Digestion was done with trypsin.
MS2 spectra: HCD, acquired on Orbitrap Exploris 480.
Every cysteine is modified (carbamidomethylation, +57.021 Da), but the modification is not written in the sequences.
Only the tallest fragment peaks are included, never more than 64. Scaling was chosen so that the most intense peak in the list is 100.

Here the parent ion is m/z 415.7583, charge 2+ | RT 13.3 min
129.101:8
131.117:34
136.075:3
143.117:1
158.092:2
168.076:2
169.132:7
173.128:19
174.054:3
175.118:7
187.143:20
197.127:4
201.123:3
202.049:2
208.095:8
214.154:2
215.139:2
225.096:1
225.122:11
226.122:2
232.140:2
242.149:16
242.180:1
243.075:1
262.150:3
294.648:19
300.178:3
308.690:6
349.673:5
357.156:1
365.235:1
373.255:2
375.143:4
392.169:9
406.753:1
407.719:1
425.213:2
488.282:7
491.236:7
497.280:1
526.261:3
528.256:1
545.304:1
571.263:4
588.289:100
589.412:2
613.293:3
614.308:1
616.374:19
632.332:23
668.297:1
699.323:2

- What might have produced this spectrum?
  #1 TIKDVVR (95%)

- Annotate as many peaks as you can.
  175.118 y(1) | 373.255 y(3) | 488.282 y(4) | 616.374 y(5) | 308.690 y(5)++ | 365.235 y(6)++ | 215.139 b(2) | 158.092 y(1)-NH3 | 300.178 y(5)-NH3++ | 197.127 b(2)-H2O | 187.143 a(2) | 406.753 prec-H2O++